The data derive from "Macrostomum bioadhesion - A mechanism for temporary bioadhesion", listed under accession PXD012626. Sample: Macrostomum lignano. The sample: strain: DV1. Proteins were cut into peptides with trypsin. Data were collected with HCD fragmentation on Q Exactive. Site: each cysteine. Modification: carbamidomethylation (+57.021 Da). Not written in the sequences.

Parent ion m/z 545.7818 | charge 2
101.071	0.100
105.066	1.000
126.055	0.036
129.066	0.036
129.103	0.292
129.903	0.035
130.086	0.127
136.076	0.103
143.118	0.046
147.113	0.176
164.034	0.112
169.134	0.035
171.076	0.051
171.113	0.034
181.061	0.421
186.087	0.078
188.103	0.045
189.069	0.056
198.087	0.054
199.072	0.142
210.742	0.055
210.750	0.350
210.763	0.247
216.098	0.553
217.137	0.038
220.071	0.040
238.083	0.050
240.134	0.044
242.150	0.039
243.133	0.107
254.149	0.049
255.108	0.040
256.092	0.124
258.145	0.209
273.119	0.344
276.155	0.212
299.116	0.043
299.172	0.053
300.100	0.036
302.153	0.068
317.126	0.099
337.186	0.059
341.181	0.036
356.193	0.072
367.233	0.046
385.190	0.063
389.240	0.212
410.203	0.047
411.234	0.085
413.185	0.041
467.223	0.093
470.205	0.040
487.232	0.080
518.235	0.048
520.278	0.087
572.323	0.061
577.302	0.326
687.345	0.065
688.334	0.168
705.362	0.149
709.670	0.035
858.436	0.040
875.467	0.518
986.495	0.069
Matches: {"SQGLQGMLEK": "99%"}
Mods: none
Calculated monoisotopic mass: 1089.5488 Da
Share of listed intensity explained: 57%
Bond coverage: 8 of 9
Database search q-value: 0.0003
Precursor neutral mass: 1089.549 Da
Order not fixed by the main ion series: S1-Q2
Labelled peaks: {"immonium Q": 101.071, "y(1)-H2O": 129.103, "y(1)-NH3": 130.086, "internal-GL-CO": 143.118, "y(1)": 147.113, "internal-GL": 171.113, "internal-QG": 186.087, "a(2)": 188.103, "internal-GM": 189.069, "b(2)-H2O": 198.087, "b(2)-NH3": 199.072, "b(2)": 216.098, "internal-LQ": 242.150, "internal-LE": 243.133, "b(3)-H2O": 255.108, "b(3)-NH3": 256.092, "y(2)-H2O": 258.145, "b(3)": 273.119, "y(2)": 276.155, "internal-QGL": 299.172, "internal-GML": 302.153, "internal-QGM": 317.126, "internal-GLQG": 356.193, "y(3)": 389.240, "y(4)": 520.278, "y(5)": 577.302, "y(6)-H2O": 687.345, "y(6)-NH3": 688.334, "y(6)": 705.362, "y(8)-NH3": 858.436, "y(8)": 875.467, "y(9)-NH3": 986.495}